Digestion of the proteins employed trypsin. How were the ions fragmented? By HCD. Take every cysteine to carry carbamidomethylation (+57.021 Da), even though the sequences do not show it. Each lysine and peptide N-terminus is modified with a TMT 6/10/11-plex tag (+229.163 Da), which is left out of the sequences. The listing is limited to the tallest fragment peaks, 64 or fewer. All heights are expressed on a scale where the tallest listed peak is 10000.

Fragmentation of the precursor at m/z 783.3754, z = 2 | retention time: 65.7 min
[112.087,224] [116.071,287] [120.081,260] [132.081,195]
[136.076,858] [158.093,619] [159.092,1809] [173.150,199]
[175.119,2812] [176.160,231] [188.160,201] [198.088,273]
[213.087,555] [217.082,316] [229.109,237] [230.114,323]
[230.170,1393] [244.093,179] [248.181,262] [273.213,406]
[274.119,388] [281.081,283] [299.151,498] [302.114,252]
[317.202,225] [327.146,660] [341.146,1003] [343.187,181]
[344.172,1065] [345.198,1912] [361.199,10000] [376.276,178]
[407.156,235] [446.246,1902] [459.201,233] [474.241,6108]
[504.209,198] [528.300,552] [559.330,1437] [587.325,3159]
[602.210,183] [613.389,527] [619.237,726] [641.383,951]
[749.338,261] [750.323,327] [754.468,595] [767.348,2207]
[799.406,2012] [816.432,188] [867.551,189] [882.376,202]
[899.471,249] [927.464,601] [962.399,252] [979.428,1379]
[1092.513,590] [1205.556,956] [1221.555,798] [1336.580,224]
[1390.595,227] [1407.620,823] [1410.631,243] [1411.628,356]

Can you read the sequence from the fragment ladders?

Since the precursor at m/z 783.3754 has charge 2+, its neutral mass is 1564.736 Da.

y series, reading in from the C-terminus, initial value water plus a proton (19.018):
y1 175.119: +156.101 = R
y2 361.199: +186.080 = W
y? 767.348: +406.149 = a stretch of undetermined residues
y? 882.376: +115.028 = D
y? 979.428: +97.052 = P
y? 1092.513: +113.085 = L/I
y? 1221.555: +129.042 = E
From the final y ion to the full peptide (MH+): 344.19 = D with the terminal +229.16

b series, N-terminal end first, starting from the mass of a proton (1.007):
b1 345.198: +344.191 = D with the terminal +229.16
b2 474.241: +129.043 = E
b3 587.325: +113.084 = L/I
b5 799.406: +212.081 = a gap, perhaps D + P
b6 927.464: +128.058 = Q
b8 1205.556: +278.092 = a gap, perhaps D + Y, or F + M, or M + M(+15.99)
MH+ - H2O - last b ion: 342.18 = a gap, perhaps R + W

These steps get as far as DELPDQ[gap 278.092]WR, leaving the gaps open. I and L are not distinguished.

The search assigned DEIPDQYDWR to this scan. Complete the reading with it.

278.092 Da is YD, whose residues add up to 278.090.
Total: 1564.736 Da calculated, 1564.736 Da from the precursor.

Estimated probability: 99%
Ions assigned:
| m/z | ion |
|---|---|
| 175.119 | y1 |
| 361.199 | y2 |
| 767.348 | y5 |
| 882.376 | y6 |
| 979.428 | y7 |
| 1092.513 | y8 |
| 1221.555 | y9 |
| 345.198 | b1 |
| 474.241 | b2 |
| 587.325 | b3 |
| 799.406 | b5 |
| 927.464 | b6 |
| 1205.556 | b8 |
| 158.093 | y1-NH3 |
| 343.187 | y2-H2O |
| 344.172 | y2-NH3 |
| 459.201 | y3-NH3 |
| 749.338 | y5-H2O |
| 750.323 | y5-NH3 |
| 962.399 | y7-NH3 |
| 317.202 | a1 |
| 446.246 | a2 |
| 559.330 | a3 |
| 899.471 | a6 |
| 213.087 | PD internal |
| 244.093 | DQ internal |
| 274.119 | DW-CO internal |
| 302.114 | DW internal |
| 341.146 | PDQ internal |
| 407.156 | DQY internal |
| 504.209 | PDQY internal |
| 619.237 | PDQYD internal |
| 112.087 | immonium R-NH3 |
| 136.076 | immonium Y |
| 159.092 | immonium W |
| 230.170 | intact tag |